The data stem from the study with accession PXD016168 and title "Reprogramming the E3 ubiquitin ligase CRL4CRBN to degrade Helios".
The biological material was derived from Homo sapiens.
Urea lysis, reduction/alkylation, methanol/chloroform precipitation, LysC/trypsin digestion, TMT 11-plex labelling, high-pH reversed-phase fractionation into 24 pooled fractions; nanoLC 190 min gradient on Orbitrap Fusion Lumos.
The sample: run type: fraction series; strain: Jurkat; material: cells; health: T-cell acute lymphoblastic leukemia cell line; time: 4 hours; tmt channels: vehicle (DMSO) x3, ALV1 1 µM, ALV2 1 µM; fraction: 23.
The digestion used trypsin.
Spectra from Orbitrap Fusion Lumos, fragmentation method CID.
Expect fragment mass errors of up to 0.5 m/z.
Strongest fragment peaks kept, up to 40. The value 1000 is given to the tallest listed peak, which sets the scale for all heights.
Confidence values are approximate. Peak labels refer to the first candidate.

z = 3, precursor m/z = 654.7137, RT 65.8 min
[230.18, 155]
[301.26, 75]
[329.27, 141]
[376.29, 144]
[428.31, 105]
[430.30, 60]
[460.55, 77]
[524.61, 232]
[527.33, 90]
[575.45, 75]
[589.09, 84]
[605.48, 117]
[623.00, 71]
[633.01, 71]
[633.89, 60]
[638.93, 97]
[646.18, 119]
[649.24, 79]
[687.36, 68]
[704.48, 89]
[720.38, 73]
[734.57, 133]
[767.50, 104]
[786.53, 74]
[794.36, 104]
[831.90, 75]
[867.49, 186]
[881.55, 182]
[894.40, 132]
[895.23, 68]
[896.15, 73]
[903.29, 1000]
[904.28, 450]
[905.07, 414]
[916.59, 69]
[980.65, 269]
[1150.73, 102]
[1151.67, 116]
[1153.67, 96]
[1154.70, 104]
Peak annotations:
ion	m/z
y1	376.29
y3^2	460.55
y4^2	524.61
y5^2	589.09
y9^2	831.90
b1	301.26
b2	430.30
b4	687.36
b5	786.53
b9^2	794.36
Proposed peptide: [TMT6plex]-AEQEVEQWK[TMT6plex]K[TMT6plex] 90%
Mods: a TMT 6/10/11-plex tag on the N-terminus, a TMT 6/10/11-plex tag on K9 and a TMT 6/10/11-plex tag on K10
Elemental formula: C80[13C]12H147N18[15N]3O25
Precursor error: +0.1 ppm
Intensity explained: 17%
Backbone bonds with an ion: 7 of 9
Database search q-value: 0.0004
Protein: Formin-like protein 1 (FMNL1, O95466)
Protein positions: 1000-1009
Measured neutral mass: 1961.119 Da